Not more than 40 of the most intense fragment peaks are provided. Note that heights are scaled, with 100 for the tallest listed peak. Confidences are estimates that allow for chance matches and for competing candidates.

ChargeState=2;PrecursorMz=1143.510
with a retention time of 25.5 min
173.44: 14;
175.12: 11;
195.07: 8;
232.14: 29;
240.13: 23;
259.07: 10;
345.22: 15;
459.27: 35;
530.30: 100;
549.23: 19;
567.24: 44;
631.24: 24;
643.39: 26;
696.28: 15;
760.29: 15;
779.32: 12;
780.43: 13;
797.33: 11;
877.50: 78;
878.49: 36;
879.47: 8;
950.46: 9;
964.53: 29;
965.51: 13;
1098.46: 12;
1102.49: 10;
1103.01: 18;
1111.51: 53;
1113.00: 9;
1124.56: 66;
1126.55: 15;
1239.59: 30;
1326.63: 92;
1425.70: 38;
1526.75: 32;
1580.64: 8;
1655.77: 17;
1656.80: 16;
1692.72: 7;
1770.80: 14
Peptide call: (pyro)-QM(ox)EKDETVSDC(cam)SPHIANIGR
Probability correct: 0.99
Modified residues: cyclisation to pyroglutamate on the N-terminus, oxidation on M2 and carbamidomethylation on C11 | Theoretical neutral mass: 2285.0052 Da | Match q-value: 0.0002 | Organism: Mus musculus | Residues whose order the peaks leave open: Q1-M2, E3-K4
Ions assigned:
173.44: 14 <?>;
175.12: 11 <y1+>;
195.07: 8 <b2-CH4SO+>;
232.14: 29 <y2+>;
240.13: 23 <?>;
259.07: 10 <b2+>;
345.22: 15 <y3+>;
459.27: 35 <y4+>;
530.30: 100 <y5+>;
549.23: 19 <?>;
567.24: 44 <b5-CH4SO+>;
631.24: 24 <b5+>;
643.39: 26 <y6+>;
696.28: 15 <b6-CH4SO+>;
760.29: 15 <b6+>;
779.32: 12 <?>;
780.43: 13 <y7+>;
797.33: 11 <b7-CH4SO+>;
877.50: 78 <y8+>;
878.49: 36 <?>;
879.47: 8 <?>;
950.46: 9 <?>;
964.53: 29 <y9+>;
965.51: 13 <?>;
1098.46: 12 <b10-CH4SO+>;
1102.49: 10 <?>;
1103.01: 18 <?>;
1111.51: 53 <precursor-CH4SO++>;
1113.00: 9 <?>;
1124.56: 66 <y10+>;
1126.55: 15 <?>;
1239.59: 30 <y11+>;
1326.63: 92 <y12+>;
1425.70: 38 <y13+>;
1526.75: 32 <y14+>;
1580.64: 8 <?>;
1655.77: 17 <y15+>;
1656.80: 16 <?>;
1692.72: 7 <b15-CH4SO+>;
1770.80: 14 <y16+>

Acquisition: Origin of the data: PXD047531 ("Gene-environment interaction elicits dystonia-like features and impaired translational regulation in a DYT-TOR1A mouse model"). Sample: Mus musculus. Experimental condition: material: cerebral cortex; treatment: naive (no nerve injury); fraction: 5. The protein sample was treated with trypsin for digestion. Spectra were recorded on Orbitrap Fusion using HCD fragmentation.